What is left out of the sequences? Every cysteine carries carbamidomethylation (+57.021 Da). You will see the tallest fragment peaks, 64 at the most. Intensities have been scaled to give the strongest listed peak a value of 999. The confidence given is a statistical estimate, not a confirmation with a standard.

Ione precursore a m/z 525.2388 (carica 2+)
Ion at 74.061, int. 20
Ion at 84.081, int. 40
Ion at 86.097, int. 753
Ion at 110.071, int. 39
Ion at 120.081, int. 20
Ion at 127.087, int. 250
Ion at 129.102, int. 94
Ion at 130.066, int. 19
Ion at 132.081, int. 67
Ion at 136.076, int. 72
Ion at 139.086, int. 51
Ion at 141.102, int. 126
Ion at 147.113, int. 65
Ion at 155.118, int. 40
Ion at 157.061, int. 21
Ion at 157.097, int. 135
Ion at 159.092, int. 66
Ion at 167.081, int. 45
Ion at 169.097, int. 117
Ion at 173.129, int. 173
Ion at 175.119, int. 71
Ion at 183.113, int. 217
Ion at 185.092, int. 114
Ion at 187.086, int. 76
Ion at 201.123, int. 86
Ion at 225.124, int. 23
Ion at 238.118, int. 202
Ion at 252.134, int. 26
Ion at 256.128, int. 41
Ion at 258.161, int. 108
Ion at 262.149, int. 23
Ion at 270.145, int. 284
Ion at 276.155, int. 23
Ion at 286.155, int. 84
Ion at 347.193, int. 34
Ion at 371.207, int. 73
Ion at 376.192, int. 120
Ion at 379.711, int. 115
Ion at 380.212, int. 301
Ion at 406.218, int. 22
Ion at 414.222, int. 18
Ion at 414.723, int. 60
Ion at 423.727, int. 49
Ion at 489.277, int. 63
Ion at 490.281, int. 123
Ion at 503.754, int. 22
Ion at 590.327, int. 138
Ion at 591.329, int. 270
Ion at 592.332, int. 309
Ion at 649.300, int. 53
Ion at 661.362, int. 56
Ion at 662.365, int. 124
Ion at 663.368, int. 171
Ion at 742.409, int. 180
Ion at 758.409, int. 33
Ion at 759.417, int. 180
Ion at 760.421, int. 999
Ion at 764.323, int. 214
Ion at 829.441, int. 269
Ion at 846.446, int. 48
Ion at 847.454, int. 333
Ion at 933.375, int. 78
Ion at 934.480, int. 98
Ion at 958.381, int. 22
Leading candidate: VWDCAAAEK
Estimated probability: 90%
PTMs: only the fixed ones | Calculated mass: 1048.4648 Da | Share of listed intensity explained: 11% | Protein match: WD40 repeat-like protein (NEMVEDRAFT_v1g94209, A7RUR9) | Protein's organism: Nematostella vectensis | Precursor neutral mass: 1048.463 Da | Residues whose order the peaks leave open: V1-W2, C4-A6
Fragment assignments:
mz,ion
84.081,imm. K-NH3
129.102,y1-H2O
147.113,y1
159.092,imm. W
258.161,a2
276.155,y2
286.155,b2
347.193,y3
649.300,y6
764.323,y7
933.375,y8-NH3

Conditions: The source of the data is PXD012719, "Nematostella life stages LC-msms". Organism(s): Nematostella vectensis. Proteins were cut into peptides with trypsin. Instrument for these spectra: Q Exactive. Fragments with a clear isotope pattern were recalculated as singly charged ions.